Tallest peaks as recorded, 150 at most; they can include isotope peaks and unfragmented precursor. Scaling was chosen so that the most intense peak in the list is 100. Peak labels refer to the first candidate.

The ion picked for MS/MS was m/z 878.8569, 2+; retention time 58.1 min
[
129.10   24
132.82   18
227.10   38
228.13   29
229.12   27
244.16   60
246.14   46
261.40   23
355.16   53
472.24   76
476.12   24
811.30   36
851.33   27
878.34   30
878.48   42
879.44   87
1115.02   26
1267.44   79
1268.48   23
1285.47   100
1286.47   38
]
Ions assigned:
227.10	int PE
228.13	y2-H2O
229.12	y2-NH3
246.14	y2
355.16	int QPE
472.24	y4
811.30	b7
1267.44	b12-H2O
1285.47	b12
1286.47	b12 M+1
Likeliest peptide: DDADWAHGDSSQPEQV
Est. probability: 0.60
Close rivals: something else (prob. 0.40)

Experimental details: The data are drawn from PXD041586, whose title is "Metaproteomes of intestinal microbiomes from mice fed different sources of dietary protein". The enzyme used for digestion was trypsin. Instrument and fragmentation method: Q Exactive HF, HCD.